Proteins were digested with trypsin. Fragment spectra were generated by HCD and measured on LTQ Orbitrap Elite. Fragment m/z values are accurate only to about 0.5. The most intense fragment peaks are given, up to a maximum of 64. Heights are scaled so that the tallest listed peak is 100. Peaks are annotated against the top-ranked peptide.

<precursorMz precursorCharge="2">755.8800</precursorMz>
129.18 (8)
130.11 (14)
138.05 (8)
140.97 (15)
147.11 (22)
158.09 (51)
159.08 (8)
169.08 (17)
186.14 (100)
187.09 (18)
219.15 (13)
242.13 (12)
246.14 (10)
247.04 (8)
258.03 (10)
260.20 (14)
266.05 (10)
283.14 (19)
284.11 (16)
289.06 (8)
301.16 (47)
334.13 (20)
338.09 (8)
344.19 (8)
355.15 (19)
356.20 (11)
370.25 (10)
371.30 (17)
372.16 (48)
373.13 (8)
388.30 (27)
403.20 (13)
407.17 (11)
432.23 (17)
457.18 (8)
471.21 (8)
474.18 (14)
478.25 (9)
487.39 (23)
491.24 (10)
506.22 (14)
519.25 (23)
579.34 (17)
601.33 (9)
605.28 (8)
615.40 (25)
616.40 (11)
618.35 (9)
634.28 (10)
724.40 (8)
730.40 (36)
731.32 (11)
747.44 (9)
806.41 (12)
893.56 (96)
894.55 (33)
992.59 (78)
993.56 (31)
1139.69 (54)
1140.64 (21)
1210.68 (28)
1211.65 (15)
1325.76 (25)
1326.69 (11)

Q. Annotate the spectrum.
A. y1 at 147.11 | y2 at 260.20 | y3 at 388.30 | y4 at 487.39 | y5 at 615.40 | y6 at 730.40 | y7 at 893.56 | y8 at 992.59 | y9 at 1139.69 | y10 at 1210.68 | y11 at 1325.76 | b2 at 186.14 | b3 at 301.16 | b4 at 372.16 | b5 at 519.25 | b6 at 618.35 | y1-H2O at 129.18 | y1-NH3 at 130.11 | y2-H2O at 242.13 | y3-H2O at 370.25 | y3-NH3 at 371.30 | b2-NH3 at 169.08 | b3-H2O at 283.14 | b4-NH3 at 355.15 | b6-NH3 at 601.33 | a2 at 158.09 | a4 at 344.19 | a5 at 491.24 | b4 isotope at 373.13 | y5 isotope at 616.40 | y6 isotope at 731.32 | y7 isotope at 894.55 | y8 isotope at 993.56 | y9 isotope at 1140.64 | y10 isotope at 1211.65 | y11 isotope at 1326.69

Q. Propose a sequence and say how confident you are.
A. NADAFVYDQVQIK
Assignment confidence: 0.99

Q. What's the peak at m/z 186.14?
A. The identity of the m/z 186.14 peak is b2: the first 2 residues (NA), charge 1+.

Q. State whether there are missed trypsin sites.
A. Zero missed sites.

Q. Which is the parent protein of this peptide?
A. SLH domain-containing protein (Ccel_3398, B8I1Q1, Ruminiclostridium cellulolyticum), residues 731 to 743.

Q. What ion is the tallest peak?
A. m/z 186.14 = b2; the first 2 residues (NA), charge 1+.